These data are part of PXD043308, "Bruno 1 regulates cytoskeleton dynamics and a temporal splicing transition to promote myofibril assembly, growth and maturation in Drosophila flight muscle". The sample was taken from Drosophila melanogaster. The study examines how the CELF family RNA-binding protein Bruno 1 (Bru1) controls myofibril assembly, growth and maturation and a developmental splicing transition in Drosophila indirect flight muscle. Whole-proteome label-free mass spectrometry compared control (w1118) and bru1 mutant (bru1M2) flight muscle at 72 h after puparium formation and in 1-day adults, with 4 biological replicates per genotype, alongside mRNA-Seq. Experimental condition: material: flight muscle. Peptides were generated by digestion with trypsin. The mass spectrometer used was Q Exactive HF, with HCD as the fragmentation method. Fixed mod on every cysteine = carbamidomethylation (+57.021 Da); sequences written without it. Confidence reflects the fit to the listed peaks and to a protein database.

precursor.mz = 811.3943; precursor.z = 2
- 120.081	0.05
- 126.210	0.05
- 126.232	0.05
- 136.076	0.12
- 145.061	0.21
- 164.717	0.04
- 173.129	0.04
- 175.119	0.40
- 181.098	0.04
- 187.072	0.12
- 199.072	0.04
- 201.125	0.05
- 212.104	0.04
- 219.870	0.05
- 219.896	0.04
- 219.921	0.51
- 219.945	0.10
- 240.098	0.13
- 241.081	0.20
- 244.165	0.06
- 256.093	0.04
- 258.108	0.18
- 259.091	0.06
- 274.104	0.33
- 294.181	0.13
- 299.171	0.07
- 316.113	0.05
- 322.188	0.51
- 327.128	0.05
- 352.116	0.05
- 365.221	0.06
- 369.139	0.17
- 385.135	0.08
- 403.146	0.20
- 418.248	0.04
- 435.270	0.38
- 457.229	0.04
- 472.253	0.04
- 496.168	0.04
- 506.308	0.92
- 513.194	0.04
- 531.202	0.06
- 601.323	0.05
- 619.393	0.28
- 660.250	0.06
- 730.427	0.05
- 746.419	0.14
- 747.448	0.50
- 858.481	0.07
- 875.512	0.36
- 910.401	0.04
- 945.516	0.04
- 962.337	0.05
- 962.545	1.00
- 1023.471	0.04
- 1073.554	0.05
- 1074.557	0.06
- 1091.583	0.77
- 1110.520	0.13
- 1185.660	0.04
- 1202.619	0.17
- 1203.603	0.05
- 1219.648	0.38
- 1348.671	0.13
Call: SGEEQESQQIALFR
Assignment confidence: 99%
Lower-ranked matches: none in contention
Mods: none; Elemental formula: C68H108N20O26; Theoretical neutral mass: 1620.7744 Da; Error: -0.2 ppm; Matched intensity: 76%; Bond coverage: 12 of 13; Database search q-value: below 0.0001; Source protein: LP06106p (Dmel\CG1850, A1Z6W6); Residues: 83-96; Species: Drosophila melanogaster; Precursor neutral mass: 1620.774 Da; Order taken from the database: S1-G2
Interpreted peaks: 175.12 y1 | 322.19 y2 | 435.27 y3 | 506.31 y4 | 619.39 y5 | 747.45 y6 | 875.51 y7 | 962.55 y8 | 1091.58 y9 | 1219.65 y10 | 1348.67 y11 | 145.06 b2 | 274.10 b3 | 403.15 b4 | 531.20 b5 | 660.25 b6 | 418.25 y3-NH3 | 730.43 y6-NH3 | 858.48 y7-NH3 | 945.52 y8-NH3 | 1074.56 y9-NH3 | 1202.62 y10-NH3 | 601.32 y10-H2O++ | 256.09 b3-H2O | 385.14 b4-H2O | 513.19 b5-H2O | 187.07 int(GE) | 240.10 int(EQ-H2O) | 241.08 int(EE-H2O) | 258.11 int(EQ) | 259.09 int(EE) | 316.11 int(GEE) | 120.08 imm. F